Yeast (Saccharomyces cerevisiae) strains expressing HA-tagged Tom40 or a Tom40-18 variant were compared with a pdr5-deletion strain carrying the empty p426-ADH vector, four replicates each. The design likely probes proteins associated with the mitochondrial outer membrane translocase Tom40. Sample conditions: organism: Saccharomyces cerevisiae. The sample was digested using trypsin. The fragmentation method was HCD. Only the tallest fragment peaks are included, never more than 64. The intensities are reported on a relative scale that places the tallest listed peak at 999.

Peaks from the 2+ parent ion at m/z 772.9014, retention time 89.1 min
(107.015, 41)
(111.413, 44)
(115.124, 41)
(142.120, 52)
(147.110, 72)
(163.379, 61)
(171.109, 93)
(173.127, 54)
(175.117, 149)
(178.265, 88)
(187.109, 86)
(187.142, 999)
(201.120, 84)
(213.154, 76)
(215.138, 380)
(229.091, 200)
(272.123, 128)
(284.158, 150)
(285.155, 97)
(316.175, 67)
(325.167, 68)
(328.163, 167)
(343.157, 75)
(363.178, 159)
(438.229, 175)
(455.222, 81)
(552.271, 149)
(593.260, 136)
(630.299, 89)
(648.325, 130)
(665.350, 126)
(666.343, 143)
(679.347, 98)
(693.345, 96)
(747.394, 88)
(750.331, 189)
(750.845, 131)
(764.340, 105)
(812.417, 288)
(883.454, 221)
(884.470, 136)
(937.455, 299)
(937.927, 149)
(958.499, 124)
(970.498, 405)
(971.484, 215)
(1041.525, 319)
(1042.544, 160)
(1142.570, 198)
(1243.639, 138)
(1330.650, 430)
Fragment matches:
m/z 147.110: y1 +K
m/z 438.229: y3 +YQ
m/z 552.271: y4 +N
m/z 665.350: y5 +L
m/z 812.417: y6 +F
m/z 883.454: y7 +A
m/z 970.498: y8 +S
m/z 1041.525: y9 +A
m/z 1142.570: y10 +T
m/z 1243.639: y11 +T
m/z 1330.650: y12 +S
m/z 215.138: b2 +TL
m/z 648.325: y5-17
m/z 284.158: b3-18
m/z 187.142: a2
m/z 173.127: int LS-28
m/z 201.120: int LS
Best match: TLSTTASAFLNYQK [0.99]
Modified residues: none
Formula: C69H109N17O23
Monoisotopic mass: 1543.7882 Da
Error: +0.0 ppm
Matched intensity: 52%
Bonds covered: 11 of 13
Measured neutral mass: 1543.788 Da